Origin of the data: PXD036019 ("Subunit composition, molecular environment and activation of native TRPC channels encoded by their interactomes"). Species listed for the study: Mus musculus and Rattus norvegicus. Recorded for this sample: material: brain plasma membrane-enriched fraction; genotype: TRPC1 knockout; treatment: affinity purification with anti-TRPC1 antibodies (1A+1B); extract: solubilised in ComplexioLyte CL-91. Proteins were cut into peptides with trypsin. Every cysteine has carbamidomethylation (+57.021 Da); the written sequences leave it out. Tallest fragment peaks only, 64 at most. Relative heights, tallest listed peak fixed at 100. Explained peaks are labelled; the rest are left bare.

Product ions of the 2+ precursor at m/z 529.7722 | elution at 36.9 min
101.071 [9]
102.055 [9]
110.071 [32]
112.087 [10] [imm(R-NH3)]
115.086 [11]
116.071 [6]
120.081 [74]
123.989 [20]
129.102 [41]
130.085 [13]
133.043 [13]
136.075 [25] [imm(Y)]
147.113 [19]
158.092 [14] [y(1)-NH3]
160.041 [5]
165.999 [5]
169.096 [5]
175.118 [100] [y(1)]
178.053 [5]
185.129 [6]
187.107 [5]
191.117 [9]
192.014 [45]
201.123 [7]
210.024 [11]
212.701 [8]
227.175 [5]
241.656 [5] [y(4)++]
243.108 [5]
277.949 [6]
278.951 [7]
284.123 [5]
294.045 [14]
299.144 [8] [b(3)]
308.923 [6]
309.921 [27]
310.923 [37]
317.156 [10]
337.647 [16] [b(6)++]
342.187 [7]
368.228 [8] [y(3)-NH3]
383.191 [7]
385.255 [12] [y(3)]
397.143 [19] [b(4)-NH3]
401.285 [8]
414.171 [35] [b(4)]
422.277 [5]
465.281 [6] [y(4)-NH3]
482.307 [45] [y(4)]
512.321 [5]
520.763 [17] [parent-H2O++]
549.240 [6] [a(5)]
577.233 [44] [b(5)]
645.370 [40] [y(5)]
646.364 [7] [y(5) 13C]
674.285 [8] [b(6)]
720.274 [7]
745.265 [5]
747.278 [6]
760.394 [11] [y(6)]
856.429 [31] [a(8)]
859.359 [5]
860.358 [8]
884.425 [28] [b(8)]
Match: (+27.99)-GGRDYPPLR
Certainty: 80%